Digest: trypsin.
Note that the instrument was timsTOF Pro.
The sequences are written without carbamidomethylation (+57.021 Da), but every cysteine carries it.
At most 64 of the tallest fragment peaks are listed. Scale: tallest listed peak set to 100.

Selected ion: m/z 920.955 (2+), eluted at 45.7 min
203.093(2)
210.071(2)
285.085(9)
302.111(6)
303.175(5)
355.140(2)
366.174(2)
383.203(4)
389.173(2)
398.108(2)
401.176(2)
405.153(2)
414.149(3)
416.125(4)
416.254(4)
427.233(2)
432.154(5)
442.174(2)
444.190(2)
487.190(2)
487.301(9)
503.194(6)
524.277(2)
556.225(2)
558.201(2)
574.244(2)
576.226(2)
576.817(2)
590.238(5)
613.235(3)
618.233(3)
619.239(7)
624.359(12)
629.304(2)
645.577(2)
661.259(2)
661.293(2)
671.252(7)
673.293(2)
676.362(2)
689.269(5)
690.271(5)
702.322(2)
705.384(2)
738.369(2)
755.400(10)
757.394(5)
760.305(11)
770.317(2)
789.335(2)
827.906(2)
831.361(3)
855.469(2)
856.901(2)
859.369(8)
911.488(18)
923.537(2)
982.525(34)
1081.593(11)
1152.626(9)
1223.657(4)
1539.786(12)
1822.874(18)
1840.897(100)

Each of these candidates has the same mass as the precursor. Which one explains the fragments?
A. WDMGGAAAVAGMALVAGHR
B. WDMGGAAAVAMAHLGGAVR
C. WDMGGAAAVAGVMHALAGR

Answer: C
Matched fragment ions of the b and y series: 14 for A, 14 for B and 19 for C.

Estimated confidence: 99%
Explained peaks: 303.18 -> y3 | 416.25 -> y4 | 487.30 -> y5 | 624.36 -> y6 | 755.40 -> y7 | 911.49 -> y9 | 982.53 -> y10 | 1081.59 -> y11 | 1152.63 -> y12 | 576.82 -> y12^2 | 1223.66 -> y13 | 676.36 -> y15^2 | 1539.79 -> y17 | 827.91 -> y18^2 | 302.11 -> b2 | 618.23 -> b6 | 689.27 -> b7 | 760.31 -> b8 | 859.37 -> b9 | 738.37 -> y7-17 | 671.25 -> b7-18 | 405.15 -> a3 | 590.24 -> a6 | 1840.90 -> p